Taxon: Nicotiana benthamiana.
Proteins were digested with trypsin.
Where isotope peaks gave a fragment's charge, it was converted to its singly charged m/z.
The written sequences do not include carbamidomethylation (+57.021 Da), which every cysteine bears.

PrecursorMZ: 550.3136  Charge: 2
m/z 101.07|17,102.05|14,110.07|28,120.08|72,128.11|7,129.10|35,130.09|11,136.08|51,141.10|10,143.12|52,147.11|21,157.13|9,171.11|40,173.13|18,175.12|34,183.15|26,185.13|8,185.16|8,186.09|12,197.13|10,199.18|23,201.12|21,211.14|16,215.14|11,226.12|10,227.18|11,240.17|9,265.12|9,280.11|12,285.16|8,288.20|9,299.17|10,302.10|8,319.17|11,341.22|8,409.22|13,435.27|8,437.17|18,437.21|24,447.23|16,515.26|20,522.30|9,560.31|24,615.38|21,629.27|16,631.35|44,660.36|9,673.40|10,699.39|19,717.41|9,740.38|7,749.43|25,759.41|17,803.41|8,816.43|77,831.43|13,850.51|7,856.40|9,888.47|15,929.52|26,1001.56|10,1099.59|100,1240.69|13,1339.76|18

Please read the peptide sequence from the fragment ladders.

Neutral precursor mass: 1098.613 Da, from m/z 550.3136 at charge 2+.

In the y series, reading runs from the C-terminus and begins at water plus a proton (19.018):
y1 175.12: +156.10 = R
y3 319.17: +144.05 = tentatively G + S, order unknown
y4 447.23: +128.06 = Q
y5 560.31: +113.08 = L/I
y6 631.35: +71.04 = A
y7 759.41: +128.06 = Q
y8 816.43: +57.02 = G
y9 929.52: +113.09 = L/I
From the final y ion to the full peptide (MH+): 170.10 = tentatively A + V, or G + L/I, order unknown

Reading the b ions from the N-terminus, with a proton (1.007) as the start:
b2 171.11: +170.10 = tentatively A + V, or G + L/I, order unknown
b4 341.22: +170.11 = tentatively A + V, or G + L/I, order unknown

From these steps alone: <gap 170.10>LGQALQ<gap 144.05>R. Read L as L or I.

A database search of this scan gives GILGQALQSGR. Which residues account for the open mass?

GI weighs 170.106, for the gap of 170.10.
SG weighs 144.053, for the gap of 144.05.
Its calculated mass is 1098.615 Da, and the precursor gives 1098.613.

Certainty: very strong, 99%
Annotated peaks: 101.07 imm. Q; 143.12 a2; 171.11 b2; 175.12 y1; 299.17 internal LGQ; 319.17 y3; 341.22 b4; 447.23 y4; 522.30 b6-H2O; 560.31 y5; 631.35 y6; 759.41 y7; 816.43 y8; 929.52 y9